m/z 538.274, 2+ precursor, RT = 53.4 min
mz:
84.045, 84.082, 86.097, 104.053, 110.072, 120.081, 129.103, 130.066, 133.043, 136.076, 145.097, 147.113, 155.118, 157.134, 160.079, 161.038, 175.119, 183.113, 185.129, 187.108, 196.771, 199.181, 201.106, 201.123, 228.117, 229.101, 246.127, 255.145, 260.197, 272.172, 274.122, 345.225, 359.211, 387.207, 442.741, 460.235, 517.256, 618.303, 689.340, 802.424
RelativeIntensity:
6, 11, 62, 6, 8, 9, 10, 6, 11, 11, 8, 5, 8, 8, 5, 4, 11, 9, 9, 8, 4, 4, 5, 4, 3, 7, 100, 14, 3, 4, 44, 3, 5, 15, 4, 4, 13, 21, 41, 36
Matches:
1. C[Carbamidomethyl]LIATGGMPR: 99%
Explained intensity: 76%
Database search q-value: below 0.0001
Protein match: Apoptosis-inducing factor 1, mitochondrial (aifm1, A0A8C4I295)
Protein's organism: Dicentrarchus labrax
Measured neutral mass: 1074.533 Da
Order taken from the database: C1-L2, G7-M8
Peaks accounted for:
86.097	Imm-L/I
104.053	Imm-M
133.043	a1
157.134	IA-CO internal
175.119	y1
185.129	IA internal
201.106	MP-CO internal
229.101	MP internal
246.127	a2
255.145	y2-NH3
272.172	y2
274.122	b2
359.211	a3
387.207	b3
460.235	y4
517.256	y5
618.303	y6
689.340	y7
802.424	y8

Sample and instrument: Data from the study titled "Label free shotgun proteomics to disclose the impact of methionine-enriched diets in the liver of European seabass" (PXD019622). Origin (species): Dicentrarchus labrax. Recorded for this sample: material: liver; time: 85 days of feeding. Cleaved with trypsin. Which instrument? Q Exactive.